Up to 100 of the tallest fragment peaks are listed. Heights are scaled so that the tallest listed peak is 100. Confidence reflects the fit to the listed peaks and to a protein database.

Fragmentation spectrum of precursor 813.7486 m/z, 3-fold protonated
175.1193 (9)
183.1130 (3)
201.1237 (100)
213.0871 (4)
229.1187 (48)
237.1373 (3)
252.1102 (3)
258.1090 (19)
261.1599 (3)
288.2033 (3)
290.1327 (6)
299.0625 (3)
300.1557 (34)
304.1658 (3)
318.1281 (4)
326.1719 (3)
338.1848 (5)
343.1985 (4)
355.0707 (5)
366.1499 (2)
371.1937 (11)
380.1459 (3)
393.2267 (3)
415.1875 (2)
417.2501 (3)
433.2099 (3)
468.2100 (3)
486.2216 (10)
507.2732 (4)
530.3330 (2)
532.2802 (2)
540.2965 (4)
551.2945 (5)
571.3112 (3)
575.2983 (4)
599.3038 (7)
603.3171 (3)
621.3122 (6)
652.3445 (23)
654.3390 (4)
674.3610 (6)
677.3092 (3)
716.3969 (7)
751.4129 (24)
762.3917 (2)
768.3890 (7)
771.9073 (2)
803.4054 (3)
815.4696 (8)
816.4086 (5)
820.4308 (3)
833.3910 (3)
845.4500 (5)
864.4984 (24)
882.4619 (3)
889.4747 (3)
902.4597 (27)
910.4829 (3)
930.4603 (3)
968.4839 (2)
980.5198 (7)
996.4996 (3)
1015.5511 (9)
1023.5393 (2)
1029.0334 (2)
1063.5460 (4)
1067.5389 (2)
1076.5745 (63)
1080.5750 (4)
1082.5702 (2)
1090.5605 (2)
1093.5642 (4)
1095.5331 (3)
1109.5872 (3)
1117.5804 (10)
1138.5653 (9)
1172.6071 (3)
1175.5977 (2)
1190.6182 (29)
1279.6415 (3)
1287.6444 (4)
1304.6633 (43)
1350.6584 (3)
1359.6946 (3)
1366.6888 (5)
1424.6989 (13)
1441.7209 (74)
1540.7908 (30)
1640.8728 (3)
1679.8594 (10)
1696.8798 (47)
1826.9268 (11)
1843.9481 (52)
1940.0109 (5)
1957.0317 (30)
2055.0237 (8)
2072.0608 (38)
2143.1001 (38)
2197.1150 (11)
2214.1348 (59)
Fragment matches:
902.4597  y(8)
1424.6989  b(12)
1015.5511  y(9)
175.1193  y(1)
716.3969  y(6)
290.1327  a(2)
845.4500  y(7)
1080.5750  b(9)
575.2983  b(10)-H2O++
318.1281  b(2)
1063.5460  b(9)-NH3
288.2033  y(2)
417.2501  y(3)
1279.6415  b(11)-NH3
1359.6946  y(12)
1067.5389  b(19)-H2O++
532.2802  b(9)-NH3++
530.3330  y(4)
Assignment: MWQAISHLLSEQLGEGEIELR, probability 0.90
Elemental formula: C107H171N29O34S
Calculated mass: 2438.2264 Da
Precursor error: -1.0 ppm
Matched intensity: 10%
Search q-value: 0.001
Precursor neutral mass: 2438.224 Da
Stretches of unproven order: M1-W2, Q3-L9, S10-Q12, G16-E17

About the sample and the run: Sampled organism(s): Enterobacter cloacae. Sample conditions: strain: ATCC 23355; material: cell lysate; extract: streptavidin enrichment of click-labelled proteins. The proteins were cleaved with trypsin. Spectrometer: Q Exactive Plus. Fragments with a clear isotope pattern were recalculated as singly charged ions.